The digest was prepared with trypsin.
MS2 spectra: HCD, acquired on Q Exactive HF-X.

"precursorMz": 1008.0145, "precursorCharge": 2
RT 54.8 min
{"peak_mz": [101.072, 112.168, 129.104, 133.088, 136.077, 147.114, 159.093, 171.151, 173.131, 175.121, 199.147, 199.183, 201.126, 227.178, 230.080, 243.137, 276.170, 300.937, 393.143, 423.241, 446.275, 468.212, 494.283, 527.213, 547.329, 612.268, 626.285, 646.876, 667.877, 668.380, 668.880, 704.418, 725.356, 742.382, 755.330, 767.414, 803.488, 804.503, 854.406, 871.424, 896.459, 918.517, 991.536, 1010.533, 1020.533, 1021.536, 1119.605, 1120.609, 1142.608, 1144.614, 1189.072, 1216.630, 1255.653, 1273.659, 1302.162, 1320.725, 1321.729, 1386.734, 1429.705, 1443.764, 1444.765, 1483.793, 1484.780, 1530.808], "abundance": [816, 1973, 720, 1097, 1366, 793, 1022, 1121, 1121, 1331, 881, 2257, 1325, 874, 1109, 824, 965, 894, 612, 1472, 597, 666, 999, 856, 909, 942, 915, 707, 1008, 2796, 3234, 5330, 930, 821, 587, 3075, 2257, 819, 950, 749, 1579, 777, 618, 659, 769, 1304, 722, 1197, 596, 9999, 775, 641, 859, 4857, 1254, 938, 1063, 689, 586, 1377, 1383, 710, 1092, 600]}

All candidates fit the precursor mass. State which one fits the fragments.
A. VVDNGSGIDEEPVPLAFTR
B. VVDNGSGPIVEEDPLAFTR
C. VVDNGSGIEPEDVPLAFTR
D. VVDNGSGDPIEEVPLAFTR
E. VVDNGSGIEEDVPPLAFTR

C
Count the b and y ions that match: 11 for A, 8 for B, 14 for C, 9 for D and 12 for E.

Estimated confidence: 90%
What each peak is: y1 (175.121), y2 (276.170), y3 (423.241), y4 (494.283), y6 (704.418), y7 (803.488), y8 (918.517), y10 (1144.614), y11 (1273.659), y12 (1386.734), y13 (1443.764), y14 (1530.808), b2 (199.147), b8 (742.382), b9 (871.424), y11-H2O (1255.653), b5-NH3 (468.212), b7-NH3 (612.268), b8-NH3 (725.356), b9-NH3 (854.406), a2 (171.151), internal DN (230.080), internal IE (243.137), y13 isotope (1444.765)